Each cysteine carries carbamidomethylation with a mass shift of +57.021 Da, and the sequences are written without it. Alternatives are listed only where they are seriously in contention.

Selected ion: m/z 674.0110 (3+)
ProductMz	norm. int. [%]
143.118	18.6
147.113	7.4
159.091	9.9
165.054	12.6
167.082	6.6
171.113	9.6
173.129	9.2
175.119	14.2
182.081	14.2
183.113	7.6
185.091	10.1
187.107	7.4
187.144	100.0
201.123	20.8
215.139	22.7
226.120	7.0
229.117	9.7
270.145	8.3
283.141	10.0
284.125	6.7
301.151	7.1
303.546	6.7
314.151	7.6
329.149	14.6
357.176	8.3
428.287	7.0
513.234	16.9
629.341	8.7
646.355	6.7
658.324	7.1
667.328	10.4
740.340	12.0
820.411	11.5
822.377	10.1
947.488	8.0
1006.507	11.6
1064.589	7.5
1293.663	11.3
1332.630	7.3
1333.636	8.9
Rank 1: TLTSVSVFVDHHLAPSFY
ID confidence: 90%
Formula: C95H138N22O27; Precursor error: +0.5 ppm; Matched intensity: 37%; Cleavages seen: 5 of 17; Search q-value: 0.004; Precursor neutral mass: 2019.011 Da; Cleavage: one end was not made by the enzyme; Order not shown by the fragments: T1-L2, T3-V7, F8-A14, P15-S16
Assignments:
ion	m/z
a2	187.144
b2	215.139
y4	513.234
y2	329.149
y1	182.081
y11 M+1	1333.636
y11	1332.630

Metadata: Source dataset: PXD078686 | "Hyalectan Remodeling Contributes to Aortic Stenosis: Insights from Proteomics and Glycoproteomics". Derived from Homo sapiens. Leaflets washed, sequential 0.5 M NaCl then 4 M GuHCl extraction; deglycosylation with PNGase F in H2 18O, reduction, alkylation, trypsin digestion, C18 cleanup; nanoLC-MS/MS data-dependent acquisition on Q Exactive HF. Conditions of this sample: material: aortic valve leaflet; extract: 4 M guanidine hydrochloride extract (core matrisome), deglycosylated. The peptides come from proteins digested with trypsin. The measurements used Q Exactive HF as the mass spectrometer and HCD for fragmentation.